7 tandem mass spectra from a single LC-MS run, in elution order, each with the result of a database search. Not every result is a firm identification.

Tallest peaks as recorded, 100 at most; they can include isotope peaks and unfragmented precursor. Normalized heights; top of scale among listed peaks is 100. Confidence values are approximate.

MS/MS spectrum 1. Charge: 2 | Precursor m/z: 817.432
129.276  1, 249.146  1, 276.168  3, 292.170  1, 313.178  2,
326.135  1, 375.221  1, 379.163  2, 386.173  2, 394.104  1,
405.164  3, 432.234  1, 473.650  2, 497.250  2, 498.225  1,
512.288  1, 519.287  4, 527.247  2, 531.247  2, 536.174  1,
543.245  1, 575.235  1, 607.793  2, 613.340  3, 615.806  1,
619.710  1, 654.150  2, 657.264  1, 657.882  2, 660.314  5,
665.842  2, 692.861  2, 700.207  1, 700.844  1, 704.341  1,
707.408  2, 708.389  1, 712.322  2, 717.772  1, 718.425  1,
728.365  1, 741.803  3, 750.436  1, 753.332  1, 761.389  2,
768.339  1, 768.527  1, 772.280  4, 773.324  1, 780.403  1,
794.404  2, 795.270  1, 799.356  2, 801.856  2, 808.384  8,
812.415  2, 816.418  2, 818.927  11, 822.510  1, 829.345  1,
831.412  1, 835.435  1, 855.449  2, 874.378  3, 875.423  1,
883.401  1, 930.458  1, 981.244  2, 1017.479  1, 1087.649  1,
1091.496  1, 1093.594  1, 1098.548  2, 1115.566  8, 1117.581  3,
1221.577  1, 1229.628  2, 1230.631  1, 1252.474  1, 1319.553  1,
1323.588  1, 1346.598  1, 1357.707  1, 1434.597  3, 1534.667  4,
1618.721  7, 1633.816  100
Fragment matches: no ion series assigned
Shortlist: unassigned
Observed mass: 1632.849 Da

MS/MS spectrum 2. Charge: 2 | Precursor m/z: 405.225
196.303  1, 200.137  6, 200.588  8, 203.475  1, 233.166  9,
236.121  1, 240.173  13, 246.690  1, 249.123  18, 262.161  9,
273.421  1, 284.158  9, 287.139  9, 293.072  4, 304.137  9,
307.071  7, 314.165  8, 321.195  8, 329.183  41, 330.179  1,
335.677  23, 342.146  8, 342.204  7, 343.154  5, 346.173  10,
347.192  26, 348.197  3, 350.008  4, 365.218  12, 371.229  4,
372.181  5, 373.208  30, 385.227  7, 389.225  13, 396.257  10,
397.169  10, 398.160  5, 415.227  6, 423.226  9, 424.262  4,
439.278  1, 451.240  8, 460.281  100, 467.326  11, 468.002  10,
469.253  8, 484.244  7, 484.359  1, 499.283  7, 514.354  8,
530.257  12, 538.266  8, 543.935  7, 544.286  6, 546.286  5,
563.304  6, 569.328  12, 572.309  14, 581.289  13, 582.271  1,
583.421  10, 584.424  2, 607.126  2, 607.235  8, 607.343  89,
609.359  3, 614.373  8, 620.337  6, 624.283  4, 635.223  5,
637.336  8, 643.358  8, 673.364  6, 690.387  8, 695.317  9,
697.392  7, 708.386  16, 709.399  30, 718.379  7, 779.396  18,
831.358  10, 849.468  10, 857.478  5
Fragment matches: 347.192 (y3), 460.281 (y4), 607.343 (y5), 708.386 (y6), 329.183 (y3-H2O), 690.387 (y6-H2O), 348.197 (y3 13C)
Shortlist:
  TTFLEAK [medium, 65%]
  none of these [very low, 35%]
Observed mass: 808.435 Da

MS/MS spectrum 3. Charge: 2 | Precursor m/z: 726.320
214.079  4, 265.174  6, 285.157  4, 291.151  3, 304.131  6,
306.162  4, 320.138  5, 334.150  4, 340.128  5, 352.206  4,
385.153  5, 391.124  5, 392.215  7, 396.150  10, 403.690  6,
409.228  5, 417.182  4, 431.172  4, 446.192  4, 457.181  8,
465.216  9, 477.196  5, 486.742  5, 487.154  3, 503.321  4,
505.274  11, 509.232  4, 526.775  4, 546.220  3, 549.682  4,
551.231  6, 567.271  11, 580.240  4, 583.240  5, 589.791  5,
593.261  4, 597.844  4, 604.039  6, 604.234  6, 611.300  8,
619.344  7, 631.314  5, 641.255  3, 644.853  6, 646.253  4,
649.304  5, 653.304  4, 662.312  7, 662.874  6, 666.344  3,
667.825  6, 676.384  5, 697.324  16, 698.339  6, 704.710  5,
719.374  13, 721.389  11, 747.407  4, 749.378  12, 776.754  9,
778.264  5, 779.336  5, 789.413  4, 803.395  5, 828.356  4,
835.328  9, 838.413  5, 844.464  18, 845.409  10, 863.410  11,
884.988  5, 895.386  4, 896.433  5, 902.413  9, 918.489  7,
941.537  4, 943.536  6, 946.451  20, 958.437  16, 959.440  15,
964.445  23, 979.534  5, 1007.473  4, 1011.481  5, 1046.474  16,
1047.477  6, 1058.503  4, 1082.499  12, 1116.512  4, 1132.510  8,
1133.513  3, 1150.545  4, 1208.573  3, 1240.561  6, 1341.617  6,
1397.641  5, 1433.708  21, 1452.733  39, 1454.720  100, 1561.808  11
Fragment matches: no ion series assigned
Shortlist: not identified
Observed mass: 1450.625 Da

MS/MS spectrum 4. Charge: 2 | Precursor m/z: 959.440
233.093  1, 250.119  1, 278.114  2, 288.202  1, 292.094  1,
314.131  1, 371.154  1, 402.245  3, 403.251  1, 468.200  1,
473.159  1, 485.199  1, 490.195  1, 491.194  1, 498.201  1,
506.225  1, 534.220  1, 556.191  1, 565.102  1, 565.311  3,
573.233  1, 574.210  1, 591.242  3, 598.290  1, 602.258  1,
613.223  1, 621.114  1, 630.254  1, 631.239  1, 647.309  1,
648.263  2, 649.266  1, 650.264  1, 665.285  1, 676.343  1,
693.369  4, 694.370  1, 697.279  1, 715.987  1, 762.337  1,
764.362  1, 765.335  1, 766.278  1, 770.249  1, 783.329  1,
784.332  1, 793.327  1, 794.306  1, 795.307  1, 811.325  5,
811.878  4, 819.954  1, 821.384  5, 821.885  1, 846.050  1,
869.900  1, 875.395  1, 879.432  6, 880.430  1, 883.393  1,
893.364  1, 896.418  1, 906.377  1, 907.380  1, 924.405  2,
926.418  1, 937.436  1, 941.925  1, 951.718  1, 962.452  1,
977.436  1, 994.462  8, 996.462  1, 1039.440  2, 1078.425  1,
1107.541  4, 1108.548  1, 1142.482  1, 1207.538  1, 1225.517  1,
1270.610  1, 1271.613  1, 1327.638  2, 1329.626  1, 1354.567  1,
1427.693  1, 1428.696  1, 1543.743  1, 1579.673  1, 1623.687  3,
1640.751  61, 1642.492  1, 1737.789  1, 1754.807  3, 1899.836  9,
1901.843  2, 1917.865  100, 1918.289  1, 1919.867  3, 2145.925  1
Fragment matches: no ion series assigned
Shortlist: none found
Observed mass: 1916.865 Da
Part of the spectrum fits: YNPDTGYLNGEQYNIR [z=2] - 278.114 (b2), 288.202 (y2), 402.245 (y3), 490.195 (b4), 565.311 (y4), 591.242 (b5), 648.263 (b6), 693.369 (y5), 811.325 (b7), 879.432 (y7), 924.405 (b8), 1427.693 (y12)

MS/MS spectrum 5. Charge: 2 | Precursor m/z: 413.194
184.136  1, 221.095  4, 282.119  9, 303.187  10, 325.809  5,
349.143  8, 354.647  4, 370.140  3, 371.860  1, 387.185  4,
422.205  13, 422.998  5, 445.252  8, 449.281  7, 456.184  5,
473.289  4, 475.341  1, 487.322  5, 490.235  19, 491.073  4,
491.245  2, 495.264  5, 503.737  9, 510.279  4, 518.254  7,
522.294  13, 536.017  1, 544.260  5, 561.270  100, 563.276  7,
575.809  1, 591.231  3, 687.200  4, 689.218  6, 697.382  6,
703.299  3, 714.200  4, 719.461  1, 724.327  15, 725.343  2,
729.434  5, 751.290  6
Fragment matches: no ion series assigned
Shortlist: no reliable match
Observed mass: 824.373 Da

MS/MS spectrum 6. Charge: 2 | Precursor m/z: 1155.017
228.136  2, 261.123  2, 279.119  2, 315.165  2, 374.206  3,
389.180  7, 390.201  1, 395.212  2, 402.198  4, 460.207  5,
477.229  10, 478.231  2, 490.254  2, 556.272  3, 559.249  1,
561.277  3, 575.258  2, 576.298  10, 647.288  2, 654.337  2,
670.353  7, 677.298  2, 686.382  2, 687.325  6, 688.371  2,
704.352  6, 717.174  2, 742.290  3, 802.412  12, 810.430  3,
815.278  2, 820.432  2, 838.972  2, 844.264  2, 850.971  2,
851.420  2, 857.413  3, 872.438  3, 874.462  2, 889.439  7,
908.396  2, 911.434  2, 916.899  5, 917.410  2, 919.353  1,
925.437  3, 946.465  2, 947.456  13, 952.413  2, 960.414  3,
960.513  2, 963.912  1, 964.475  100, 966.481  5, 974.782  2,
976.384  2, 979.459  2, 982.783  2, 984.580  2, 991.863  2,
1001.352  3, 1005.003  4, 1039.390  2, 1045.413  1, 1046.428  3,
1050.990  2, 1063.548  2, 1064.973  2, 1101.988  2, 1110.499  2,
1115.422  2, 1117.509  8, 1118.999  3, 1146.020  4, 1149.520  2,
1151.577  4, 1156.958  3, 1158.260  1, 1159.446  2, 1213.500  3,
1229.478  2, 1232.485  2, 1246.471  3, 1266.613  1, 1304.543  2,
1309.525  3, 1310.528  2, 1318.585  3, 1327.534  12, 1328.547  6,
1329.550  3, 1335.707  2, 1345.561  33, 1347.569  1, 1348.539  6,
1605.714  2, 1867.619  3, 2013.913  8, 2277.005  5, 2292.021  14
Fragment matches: no ion series assigned
Shortlist: none found
Observed mass: 2308.019 Da

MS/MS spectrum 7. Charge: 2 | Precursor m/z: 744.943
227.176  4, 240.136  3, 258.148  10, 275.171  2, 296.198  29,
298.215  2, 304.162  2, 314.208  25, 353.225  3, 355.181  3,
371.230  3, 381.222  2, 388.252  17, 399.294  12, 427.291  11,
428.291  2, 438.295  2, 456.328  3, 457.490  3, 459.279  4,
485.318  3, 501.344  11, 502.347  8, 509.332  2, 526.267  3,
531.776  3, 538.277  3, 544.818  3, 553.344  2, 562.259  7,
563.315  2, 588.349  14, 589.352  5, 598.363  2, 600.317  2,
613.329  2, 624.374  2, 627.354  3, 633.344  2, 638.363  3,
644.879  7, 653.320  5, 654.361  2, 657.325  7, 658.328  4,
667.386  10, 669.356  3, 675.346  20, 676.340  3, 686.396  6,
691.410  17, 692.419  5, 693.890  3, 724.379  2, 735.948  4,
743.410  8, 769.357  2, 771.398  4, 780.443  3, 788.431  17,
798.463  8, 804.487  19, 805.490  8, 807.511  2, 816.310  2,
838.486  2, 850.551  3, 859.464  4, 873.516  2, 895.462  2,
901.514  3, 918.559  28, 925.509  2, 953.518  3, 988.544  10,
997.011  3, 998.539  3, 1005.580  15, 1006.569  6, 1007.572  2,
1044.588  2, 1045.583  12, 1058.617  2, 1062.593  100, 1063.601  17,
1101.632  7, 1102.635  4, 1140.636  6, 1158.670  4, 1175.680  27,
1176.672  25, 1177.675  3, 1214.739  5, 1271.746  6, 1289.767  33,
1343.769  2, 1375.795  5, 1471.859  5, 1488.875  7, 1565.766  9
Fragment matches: 563.315 (y5), 1062.593 (y10), 1175.680 (y11), 588.349 (y11^2), 644.879 (y12^2), 1375.795 (y13), 314.208 (b3), 427.291 (b4), 258.148 (y2-H2O), 901.514 (y8-NH3), 1044.588 (y10-H2O), 1271.746 (y12-NH3), 296.198 (b3-H2O), 553.344 (b6-H2O), 598.363 (b12-H2O^2), 735.948 (prec-H2O^2), 1488.875 (prec), 371.230 (internal LISG), 428.291 (b4 13C), 1063.601 (y10 13C)
Shortlist:
  LSLISGKINSISEK [low, 45%]
  none of these [low, 55%]
Observed mass: 1487.871 Da

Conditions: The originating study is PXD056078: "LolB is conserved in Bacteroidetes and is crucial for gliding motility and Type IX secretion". The sample originates from Flavobacterium johnsoniae. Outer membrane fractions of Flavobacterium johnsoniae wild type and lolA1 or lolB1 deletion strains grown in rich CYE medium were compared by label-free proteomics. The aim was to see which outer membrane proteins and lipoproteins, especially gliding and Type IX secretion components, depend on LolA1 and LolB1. Protease for the digest: trypsin. MS/MS acquired on timsTOF Pro.